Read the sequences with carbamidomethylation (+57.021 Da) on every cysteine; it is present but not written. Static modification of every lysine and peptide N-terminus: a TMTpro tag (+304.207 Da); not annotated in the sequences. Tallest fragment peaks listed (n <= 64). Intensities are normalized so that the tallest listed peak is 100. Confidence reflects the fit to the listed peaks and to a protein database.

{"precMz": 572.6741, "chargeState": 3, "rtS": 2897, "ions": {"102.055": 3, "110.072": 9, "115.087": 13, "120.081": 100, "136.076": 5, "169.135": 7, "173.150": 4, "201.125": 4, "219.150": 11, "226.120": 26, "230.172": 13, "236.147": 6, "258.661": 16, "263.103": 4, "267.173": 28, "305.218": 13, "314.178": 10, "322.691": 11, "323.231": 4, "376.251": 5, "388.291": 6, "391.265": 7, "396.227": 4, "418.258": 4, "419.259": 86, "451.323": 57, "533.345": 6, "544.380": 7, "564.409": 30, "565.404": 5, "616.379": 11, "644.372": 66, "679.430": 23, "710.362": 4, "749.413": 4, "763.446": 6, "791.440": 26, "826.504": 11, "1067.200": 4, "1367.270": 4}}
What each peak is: Imm-F (120.081) | PQ internal (226.120) | FD internal (263.103) | whole tag (305.218) | a1 (391.265) | b1 (419.259) | y1 (451.323) | y2 (564.409) | a3 (616.379) | b3 (644.372) | y3 (679.430) | a4 (763.446) | b4 (791.440) | y4 (826.504)
Candidates:
#1 NPQFVFDIK [99%]
Precursor error: +5.9 ppm; Share of listed intensity explained: 70%; Cleavages seen: 7 of 8; Taxon: Mus musculus; Precursor neutral mass: 1715.000 Da

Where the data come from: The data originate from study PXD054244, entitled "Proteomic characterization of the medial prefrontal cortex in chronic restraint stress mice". Biological source: Mus musculus. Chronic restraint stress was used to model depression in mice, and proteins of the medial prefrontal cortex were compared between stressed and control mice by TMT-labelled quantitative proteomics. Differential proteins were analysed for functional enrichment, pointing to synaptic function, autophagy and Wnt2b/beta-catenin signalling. Protease used: trypsin. Spectra from Orbitrap Fusion Lumos.